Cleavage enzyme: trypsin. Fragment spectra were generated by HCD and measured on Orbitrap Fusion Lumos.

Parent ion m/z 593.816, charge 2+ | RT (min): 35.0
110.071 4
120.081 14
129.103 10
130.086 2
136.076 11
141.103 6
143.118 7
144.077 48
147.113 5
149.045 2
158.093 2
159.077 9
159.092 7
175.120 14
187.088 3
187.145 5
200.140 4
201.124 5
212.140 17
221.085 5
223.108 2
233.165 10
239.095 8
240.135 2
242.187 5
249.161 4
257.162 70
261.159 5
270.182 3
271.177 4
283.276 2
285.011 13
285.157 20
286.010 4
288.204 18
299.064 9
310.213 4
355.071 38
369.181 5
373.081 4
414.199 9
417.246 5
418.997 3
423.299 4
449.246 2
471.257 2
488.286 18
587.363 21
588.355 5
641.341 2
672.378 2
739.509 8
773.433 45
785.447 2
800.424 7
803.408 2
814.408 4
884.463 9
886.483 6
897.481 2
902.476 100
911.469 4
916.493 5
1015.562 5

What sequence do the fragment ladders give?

With m/z 593.816 and charge 2+, the precursor has a neutral mass of 1185.617 Da.

The y series goes from the C-terminus, and its starting value is water plus a proton (19.018):
y1 175.120: +156.102 = R
y2 288.204: +113.084 = L/I
y3 417.246: +129.042 = E
y4 488.286: +71.040 = A
y6 773.433: +285.147 = a gap that could be E + R, or V + W
y7 902.476: +129.043 = E
y8 1015.562: +113.086 = L/I
Spacing between the final y ion and MH+: 171.06 = a gap that could be G + N

b-ion ladder, read starting at the N-terminus, from a single proton (1.007):
b? 285.157: +284.150 = a gap that could be Q + R
b? 414.199: +129.042 = E

What the steps support is <gap 171.06>LE<gap 285.147>AELR; they leave the rest open. L stands for leucine or isoleucine, which have the same mass.

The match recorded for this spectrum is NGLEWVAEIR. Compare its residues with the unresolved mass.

171.06: NG, 171.064 by calculation
285.147: WV, 285.148 by calculation
Its calculated mass is 1185.614 Da, and the precursor gives 1185.617.

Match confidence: 0.99
Assigned peaks: 144.08: a2, 158.09: y1-NH3, 159.09: immonium W, 175.12: y1, 257.16: a3, 271.18: y2-NH3, 285.16: b3, 288.20: y2, 414.20: b4, 417.25: y3, 471.26: y4-NH3, 488.29: y4, 773.43: y6, 884.46: y7-H2O, 902.48: y7, 1015.56: y8